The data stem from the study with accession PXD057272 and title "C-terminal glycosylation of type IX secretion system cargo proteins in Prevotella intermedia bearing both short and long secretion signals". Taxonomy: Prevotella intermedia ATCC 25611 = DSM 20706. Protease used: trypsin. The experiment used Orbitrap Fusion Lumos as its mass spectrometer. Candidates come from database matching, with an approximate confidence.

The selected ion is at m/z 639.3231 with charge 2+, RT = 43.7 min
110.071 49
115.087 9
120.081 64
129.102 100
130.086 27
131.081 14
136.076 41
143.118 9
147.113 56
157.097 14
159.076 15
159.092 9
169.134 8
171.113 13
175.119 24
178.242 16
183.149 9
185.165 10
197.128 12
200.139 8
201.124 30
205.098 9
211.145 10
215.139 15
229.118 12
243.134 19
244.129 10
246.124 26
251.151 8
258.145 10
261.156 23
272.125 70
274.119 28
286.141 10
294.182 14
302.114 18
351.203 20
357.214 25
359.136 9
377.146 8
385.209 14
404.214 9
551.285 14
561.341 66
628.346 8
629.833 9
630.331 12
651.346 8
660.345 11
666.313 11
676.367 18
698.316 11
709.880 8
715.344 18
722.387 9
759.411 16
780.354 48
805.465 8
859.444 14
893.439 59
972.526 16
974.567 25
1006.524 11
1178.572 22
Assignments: y_1 +K at 147.11, y_2 +N at 261.16, y_3 +E(me) at 404.21, y_4 +F at 551.29, y_5 +D at 666.31, y_6 +N at 780.35, y_7 +L at 893.44, y_8 +I at 1006.52, y_10 +GD at 1178.57, b_2 +VG at 157.10, b_3 +D at 272.13, b_4 +I at 385.21, y_1-NH3 at 130.09, a_2 at 129.10, a_3 at 244.13, a_4 at 357.21, internal-DI-CO at 201.12, internal-DI at 229.12, internal-GDI at 286.14, internal-NDF at 377.15, imm. F at 120.08
Peptide matches:
1. VGDILNDFE(me)NK | 90%
Modifications: methylation on E9
Precursor error: +1.3 ppm
Intensity explained: 48%
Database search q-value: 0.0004
Organism: Prevotella intermedia
Stretches of unproven order: none